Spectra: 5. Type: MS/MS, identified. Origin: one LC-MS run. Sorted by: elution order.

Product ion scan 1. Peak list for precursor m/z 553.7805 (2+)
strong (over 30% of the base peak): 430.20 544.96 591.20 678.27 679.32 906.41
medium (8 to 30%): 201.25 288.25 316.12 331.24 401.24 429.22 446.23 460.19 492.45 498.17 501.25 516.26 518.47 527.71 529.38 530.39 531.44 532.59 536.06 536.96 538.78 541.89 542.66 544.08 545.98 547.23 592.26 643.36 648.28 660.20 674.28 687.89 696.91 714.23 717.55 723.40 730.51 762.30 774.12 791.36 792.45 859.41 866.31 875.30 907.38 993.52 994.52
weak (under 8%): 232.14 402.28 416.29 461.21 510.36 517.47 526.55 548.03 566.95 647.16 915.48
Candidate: ISDISMEVGR
Assignment confidence: 99%
Formula: C45H79N13O17S
Theoretical neutral mass: 1105.5438 Da
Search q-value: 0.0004
Species: Homo sapiens
Residues the ladder does not order: G9-R10
Labelled peaks: y(2) at 232.14, b(3) at 316.12, y(3) at 331.24, a(4) at 401.24, b(4) at 429.22, y(4) at 460.19, y(4) M+1 at 461.21, b(5)-H2O at 498.17, b(5) at 516.26, p-H2O(2+) at 544.96, y(5) at 591.20, y(5) M+1 at 592.26, b(6) at 647.16, y(6) at 678.27, y(6) M+1 at 679.32, y(7) at 791.36, y(7) M+1 at 792.45, b(8) at 875.30, y(8) at 906.41, y(8) M+1 at 907.38, y(9) at 993.52

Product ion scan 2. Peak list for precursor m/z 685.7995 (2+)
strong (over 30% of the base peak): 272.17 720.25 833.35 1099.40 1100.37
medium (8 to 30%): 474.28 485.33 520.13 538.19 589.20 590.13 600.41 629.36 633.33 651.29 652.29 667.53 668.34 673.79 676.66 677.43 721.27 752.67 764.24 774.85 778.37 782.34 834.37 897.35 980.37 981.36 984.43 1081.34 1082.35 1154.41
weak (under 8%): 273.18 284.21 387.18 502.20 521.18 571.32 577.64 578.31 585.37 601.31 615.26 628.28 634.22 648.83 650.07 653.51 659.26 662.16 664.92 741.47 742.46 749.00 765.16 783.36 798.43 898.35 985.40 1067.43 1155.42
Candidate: TDSSFIMDSDPR
Assignment confidence: 99%
Formula: C56H87N15O23S
Theoretical neutral mass: 1369.5820 Da
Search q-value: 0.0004
Species: Homo sapiens
Residues the ladder does not order: T1-D2, P11-R12
Labelled peaks: y(2) at 272.17, y(3) at 387.18, y(4) at 474.28, b(5)-H2O at 520.13, b(5) at 538.19, y(5)-H2O at 571.32, y(5) at 589.20, y(5) M+1 at 590.13, b(6)-H2O at 633.33, b(6)-H2O M+1 at 634.22, b(6) at 651.29, b(6) M+1 at 652.29, p-H2O(2+) at 676.66, y(6) at 720.25, y(6) M+1 at 721.27, b(7)-H2O at 764.24, b(7)-H2O M+1 at 765.16, b(7) at 782.34, b(7) M+1 at 783.36, y(7) at 833.35, y(7) M+1 at 834.37, b(8) at 897.35, b(8) M+1 at 898.35, y(8) at 980.37, y(8) M+1 at 981.36, b(9) at 984.43, b(9) M+1 at 985.40, y(9) at 1067.43, b(10)-H2O at 1081.34, b(10)-H2O M+1 at 1082.35, b(10) at 1099.40, b(10) M+1 at 1100.37, y(10) at 1154.41, y(10) M+1 at 1155.42

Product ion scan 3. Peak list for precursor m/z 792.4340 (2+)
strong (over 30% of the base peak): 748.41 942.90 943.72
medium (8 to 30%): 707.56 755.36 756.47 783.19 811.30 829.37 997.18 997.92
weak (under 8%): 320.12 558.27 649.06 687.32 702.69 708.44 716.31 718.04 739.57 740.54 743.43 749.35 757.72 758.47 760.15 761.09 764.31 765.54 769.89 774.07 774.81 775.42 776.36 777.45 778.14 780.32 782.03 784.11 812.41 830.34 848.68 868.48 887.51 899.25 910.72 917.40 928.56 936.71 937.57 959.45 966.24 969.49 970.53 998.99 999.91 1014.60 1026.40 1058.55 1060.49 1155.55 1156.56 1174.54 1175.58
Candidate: VTEVWTLPQVAGQR
Assignment confidence: 90%
Formula: C71H114N20O21
Theoretical neutral mass: 1582.8467 Da
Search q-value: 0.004
Species: Homo sapiens
Residues the ladder does not order: V1-V4, P8-R14
Labelled peaks: b(6) at 716.31, y(7) at 755.36, y(7) M+1 at 756.47, p-H2O(2+) at 783.19, b(7)-H2O at 811.30, b(7)-H2O M+1 at 812.41, b(7) at 829.37, b(7) M+1 at 830.34, y(8) at 868.48, y(9) at 969.49, y(9) M+1 at 970.53, y(10) at 1155.55, y(10) M+1 at 1156.56

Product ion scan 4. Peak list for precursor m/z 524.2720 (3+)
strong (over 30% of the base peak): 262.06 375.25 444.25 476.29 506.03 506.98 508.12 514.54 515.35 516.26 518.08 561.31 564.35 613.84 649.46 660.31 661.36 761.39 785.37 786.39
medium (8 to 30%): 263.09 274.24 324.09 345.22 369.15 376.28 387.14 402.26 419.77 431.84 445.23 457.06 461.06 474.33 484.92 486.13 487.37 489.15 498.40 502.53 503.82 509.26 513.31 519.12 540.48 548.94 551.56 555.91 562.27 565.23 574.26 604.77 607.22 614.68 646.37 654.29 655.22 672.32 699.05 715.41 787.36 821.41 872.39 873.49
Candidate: M[Oxidation]VM[Oxidation]TLTFGDVVAVR
Assignment confidence: 90%
Formula: C68H115N17O21S2
Theoretical neutral mass: 1569.7895 Da
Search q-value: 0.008
Species: Homo sapiens
Residues the ladder does not order: M1-T6, G8-D9
Labelled peaks: y(2) at 274.24, y(3) at 345.22, y(8)(2+) at 431.84, y(4) at 444.25, y(4) M+1 at 445.23, b(9)(2+) at 514.54, b(10)(2+) at 564.35, b(11)(2+) at 613.84, b(12)(2+) at 649.46, b(13)(2+) at 699.05, y(7) at 715.41

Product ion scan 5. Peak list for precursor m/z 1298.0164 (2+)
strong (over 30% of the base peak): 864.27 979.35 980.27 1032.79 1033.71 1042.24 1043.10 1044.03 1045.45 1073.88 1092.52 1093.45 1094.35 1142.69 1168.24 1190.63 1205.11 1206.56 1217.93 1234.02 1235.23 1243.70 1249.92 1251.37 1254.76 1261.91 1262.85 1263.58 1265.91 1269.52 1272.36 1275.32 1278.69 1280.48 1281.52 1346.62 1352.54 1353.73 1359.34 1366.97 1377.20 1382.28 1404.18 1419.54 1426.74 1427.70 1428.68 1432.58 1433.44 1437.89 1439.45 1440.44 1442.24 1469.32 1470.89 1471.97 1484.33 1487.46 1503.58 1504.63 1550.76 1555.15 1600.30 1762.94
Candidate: C[Carbamidomethyl]DFC[Carbamidomethyl]SNNEESFILDADSNMGNR
Assignment confidence: 90%
Formula: C103H155N31O42S3
Theoretical neutral mass: 2594.0108 Da
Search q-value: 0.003
Species: Homo sapiens
Residues the ladder does not order: C1-E9, F11-I12, A15-R22
Labelled peaks: y(8) at 864.27, y(9) at 979.35, y(10) at 1092.52, y(12) at 1352.54, y(12) M+1 at 1353.73, y(13) at 1439.45, b(12) at 1503.58, b(12) M+1 at 1504.63

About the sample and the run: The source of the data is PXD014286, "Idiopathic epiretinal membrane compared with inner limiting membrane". Sample species: Homo sapiens. Experimental condition: material: epiretinal membrane; clinical group: idiopathic epiretinal membrane. Enzyme used for proteolysis: trypsin. Which instrument and fragmentation? Orbitrap Fusion and CID. Expect fragment mass errors of up to 0.5 m/z.